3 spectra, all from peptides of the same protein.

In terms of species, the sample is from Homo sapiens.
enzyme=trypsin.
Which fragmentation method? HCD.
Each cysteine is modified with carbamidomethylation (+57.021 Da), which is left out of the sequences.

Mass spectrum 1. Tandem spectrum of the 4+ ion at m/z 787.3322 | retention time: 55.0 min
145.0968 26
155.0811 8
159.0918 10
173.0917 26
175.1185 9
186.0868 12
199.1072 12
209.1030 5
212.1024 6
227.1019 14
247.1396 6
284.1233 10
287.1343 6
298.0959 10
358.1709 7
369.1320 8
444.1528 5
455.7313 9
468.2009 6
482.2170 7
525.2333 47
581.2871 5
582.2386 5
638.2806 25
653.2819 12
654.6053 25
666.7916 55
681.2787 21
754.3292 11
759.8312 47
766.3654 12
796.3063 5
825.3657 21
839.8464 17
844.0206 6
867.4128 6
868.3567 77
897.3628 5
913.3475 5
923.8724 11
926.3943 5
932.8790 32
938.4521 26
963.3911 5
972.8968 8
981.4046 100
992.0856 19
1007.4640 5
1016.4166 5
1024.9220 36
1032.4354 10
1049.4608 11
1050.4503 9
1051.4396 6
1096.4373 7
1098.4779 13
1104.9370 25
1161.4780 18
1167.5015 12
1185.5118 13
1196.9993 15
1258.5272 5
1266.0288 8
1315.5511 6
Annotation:
a2	145.0968
b2-H2O	155.0811
imm. W	159.0918
b2	173.0917
y1	175.1185
GQ internal	186.0868
PE-CO internal	199.1072
HA internal	209.1030
b3-H2O	212.1024
PE internal	227.1019
PEG internal	284.1233
TGQ internal	287.1343
CH internal	298.0959
b4	358.1709
CHA internal	369.1320
PEGC internal	444.1528
VCHA internal	468.2009
CHAL internal	482.2170
y8^2	525.2333
y10^2	638.2806
y16^3	654.6053
y11^2	666.7916
y5	681.2787
b7	754.3292
y12^2	759.8312
y6	796.3063
b8	825.3657
y13^2	839.8464
y21^3	844.0206
y14^2	868.3567
y22^3	897.3628
y15-H2O^2	923.8724
y15^2	932.8790
b9	938.4521
y16-NH3^2	972.8968
y16^2	981.4046
y25^3	992.0856
y17-NH3^2	1016.4166
y17^2	1024.9220
y8-NH3	1032.4354
y8	1049.4608
b10	1098.4779
y18^2	1104.9370
y19^2	1161.4780
b11-H2O	1167.5015
b11	1185.5118
y20^2	1196.9993
y10-NH3	1258.5272
y11-NH3	1315.5511
Candidates:
  ATGQVCHALCSPEGCWGPEPRDCVSCR	99%

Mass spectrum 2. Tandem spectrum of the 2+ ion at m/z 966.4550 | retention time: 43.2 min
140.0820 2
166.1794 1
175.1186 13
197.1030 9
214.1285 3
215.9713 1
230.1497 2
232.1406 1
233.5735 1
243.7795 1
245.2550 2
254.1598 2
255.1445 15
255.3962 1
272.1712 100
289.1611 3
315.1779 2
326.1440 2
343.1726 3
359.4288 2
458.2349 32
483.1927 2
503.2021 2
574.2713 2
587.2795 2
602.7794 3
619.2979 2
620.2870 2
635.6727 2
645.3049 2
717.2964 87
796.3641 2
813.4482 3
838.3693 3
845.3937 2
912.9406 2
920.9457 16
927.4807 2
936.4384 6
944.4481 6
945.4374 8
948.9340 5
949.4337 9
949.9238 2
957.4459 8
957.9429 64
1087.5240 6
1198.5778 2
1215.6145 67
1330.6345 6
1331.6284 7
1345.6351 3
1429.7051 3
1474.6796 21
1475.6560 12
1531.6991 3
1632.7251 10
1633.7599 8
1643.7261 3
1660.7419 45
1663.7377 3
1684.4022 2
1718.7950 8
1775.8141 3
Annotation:
y1	175.1186
b2-NH3	197.1030
b2	214.1285
y2-H2O	254.1598
y2-NH3	255.1445
y2	272.1712
a3	315.1779
b3-NH3	326.1440
b3	343.1726
y4	458.2349
b4	503.2021
y5	587.2795
b6	717.2964
y7	813.4482
b7	845.3937
y8	927.4807
p-H2O^2	957.4459
p-NH3^2	957.9429
y9	1087.5240
y10-NH3	1198.5778
y10	1215.6145
y11	1330.6345
y11 13C	1331.6284
b11	1345.6351
y12	1429.7051
b12	1474.6796
b13	1531.6991
b14-NH3	1643.7261
b14	1660.7419
y14	1718.7950
Candidates:
  GRECVDKCNLLEGEPR	99%

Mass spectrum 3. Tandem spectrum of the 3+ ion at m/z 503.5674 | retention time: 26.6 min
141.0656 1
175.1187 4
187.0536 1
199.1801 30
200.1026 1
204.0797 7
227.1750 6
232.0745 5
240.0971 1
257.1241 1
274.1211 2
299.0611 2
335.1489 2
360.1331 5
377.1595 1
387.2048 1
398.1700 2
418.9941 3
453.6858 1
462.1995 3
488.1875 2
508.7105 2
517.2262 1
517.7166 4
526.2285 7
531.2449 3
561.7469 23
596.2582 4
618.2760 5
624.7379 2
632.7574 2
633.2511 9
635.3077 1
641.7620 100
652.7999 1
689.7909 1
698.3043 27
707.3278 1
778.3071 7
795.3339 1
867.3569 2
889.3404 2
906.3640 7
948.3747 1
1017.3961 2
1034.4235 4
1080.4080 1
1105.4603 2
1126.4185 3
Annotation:
y1	175.1187
a2	199.1801
AQ internal	200.1026
CA-CO internal	204.0797
b2	227.1750
CA internal	232.0745
QQ internal	257.1241
IC internal	274.1211
y2	335.1489
CAQ internal	360.1331
b3	387.2048
y6^2	398.1700
y7-NH3^2	453.6858
y7^2	462.1995
CAQQ internal	488.1875
y8-H2O^2	517.2262
y8-NH3^2	517.7166
y8^2	526.2285
y4-NH3	531.2449
y9^2	561.7469
y5-NH3	618.2760
y10-H2O^2	632.7574
y10-NH3^2	633.2511
y5	635.3077
y10^2	641.7620
y11-NH3^2	689.7909
y11^2	698.3043
y6-NH3	778.3071
y6	795.3339
y7-NH3	906.3640
y8-NH3	1034.4235
y9-NH3	1105.4603
Candidates:
  IICAQQCSGRCR	99%

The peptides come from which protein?
Epidermal growth factor receptor (EGFR, P00533).

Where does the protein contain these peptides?
IICAQQCSGRCR (213-224), ATGQVCHALCSPEGCWGPEPRDCVSCR (501-527), GRECVDKCNLLEGEPR (532-547).

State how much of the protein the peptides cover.
The covered part amounts to 55 of 1210 residues (5%).